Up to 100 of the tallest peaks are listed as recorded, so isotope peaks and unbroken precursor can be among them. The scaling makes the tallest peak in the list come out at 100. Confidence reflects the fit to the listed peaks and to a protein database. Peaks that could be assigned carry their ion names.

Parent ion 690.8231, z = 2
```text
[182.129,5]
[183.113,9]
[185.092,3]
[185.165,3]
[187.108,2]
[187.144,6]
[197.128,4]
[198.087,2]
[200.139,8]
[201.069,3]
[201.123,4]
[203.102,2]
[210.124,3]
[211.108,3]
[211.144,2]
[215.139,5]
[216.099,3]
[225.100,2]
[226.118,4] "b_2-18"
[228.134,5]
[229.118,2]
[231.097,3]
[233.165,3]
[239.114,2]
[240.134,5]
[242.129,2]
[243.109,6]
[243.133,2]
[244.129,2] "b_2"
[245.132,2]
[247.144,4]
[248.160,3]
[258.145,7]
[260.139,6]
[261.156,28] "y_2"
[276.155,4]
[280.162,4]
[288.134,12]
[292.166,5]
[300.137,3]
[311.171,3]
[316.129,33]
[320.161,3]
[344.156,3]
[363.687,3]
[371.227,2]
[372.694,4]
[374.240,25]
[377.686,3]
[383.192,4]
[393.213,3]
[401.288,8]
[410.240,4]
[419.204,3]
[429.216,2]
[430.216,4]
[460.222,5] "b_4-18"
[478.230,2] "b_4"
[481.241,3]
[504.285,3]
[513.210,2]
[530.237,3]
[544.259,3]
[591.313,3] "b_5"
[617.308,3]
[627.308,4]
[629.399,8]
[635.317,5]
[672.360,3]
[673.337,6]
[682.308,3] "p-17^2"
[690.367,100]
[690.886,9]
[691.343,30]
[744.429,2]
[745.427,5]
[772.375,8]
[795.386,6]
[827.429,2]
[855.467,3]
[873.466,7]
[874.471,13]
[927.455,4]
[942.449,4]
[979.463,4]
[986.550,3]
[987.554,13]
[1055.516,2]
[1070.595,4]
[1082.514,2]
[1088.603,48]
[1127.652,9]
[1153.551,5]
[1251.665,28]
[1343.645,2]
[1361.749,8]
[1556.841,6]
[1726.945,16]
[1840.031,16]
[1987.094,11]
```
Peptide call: DKYALDGQNDNK (good)
Elemental formula: C57H89N17O23
Explained intensity: 7%
Cleavages seen: 4 of 11
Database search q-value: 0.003
Protein's organism: Saccharomyces cerevisiae
Precursor neutral mass: 1379.632 Da
Order not fixed by the main ion series: D1-K2, Y3-A4, D6-D10, N11-K12

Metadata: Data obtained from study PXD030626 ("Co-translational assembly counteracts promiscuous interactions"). This one is from Saccharomyces cerevisiae. The sample: material: affinity pull-down eluate. Proteins were digested with trypsin. The mass spectrometer was Orbitrap Fusion Lumos. Processing: isotope clusters collapsed and converted to charge 1; other peaks left as measured.